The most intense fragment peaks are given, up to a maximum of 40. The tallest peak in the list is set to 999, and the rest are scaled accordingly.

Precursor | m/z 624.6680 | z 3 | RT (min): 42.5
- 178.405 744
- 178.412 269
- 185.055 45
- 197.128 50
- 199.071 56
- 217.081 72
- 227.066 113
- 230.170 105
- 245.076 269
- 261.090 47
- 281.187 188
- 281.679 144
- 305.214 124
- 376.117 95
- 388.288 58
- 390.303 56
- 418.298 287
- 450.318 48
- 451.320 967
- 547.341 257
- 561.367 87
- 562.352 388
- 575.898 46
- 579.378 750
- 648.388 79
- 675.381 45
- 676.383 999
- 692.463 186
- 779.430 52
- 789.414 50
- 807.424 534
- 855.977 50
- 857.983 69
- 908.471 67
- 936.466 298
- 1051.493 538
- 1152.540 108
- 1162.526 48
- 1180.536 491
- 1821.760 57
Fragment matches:
y1 +K[TMTpro] 451.320
y2 +Q 579.378
y3 +L 692.463
b1 +[TMTpro]-I 418.298
b2 +E 547.341
b3 +E 676.383
b4 +M 807.424
b5 +E 936.466
b6 +D 1051.493
b7 +E 1180.536
y2-H2O 561.367
y2-NH3 562.352
y2-NH3 2+ 281.679
b4-H2O 789.414
b7-H2O 1162.526
a1 390.303
a3 648.388
a4 779.430
a5 908.471
a7 1152.540
internal ED-CO 217.081
internal ED-H2O 227.066
internal ED 245.076
internal EM 261.090
internal MED 376.117
intact tag 305.214
Suggested sequence: [TMTpro]-IEEMEDELQK[TMTpro] (confidence 99%)
Modified residues: a TMTpro tag on the N-terminus and a TMTpro tag on K10
Precursor mass error: -1.1 ppm
Intensity explained: 80%
Backbone bonds with an ion: 9 of 9
From protein: Transport and Golgi organization protein 1 homolog (MIA3, Q5JRA6)
Residues: 1573-1582
Protein's organism: Homo sapiens
Measured neutral mass: 1870.982 Da

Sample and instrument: The biological source of the sample is Homo sapiens. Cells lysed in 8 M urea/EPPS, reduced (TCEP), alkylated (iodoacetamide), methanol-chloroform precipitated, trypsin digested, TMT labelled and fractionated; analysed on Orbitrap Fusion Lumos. Proteolysis: trypsin. These are HCD spectra acquired on Orbitrap Fusion Lumos.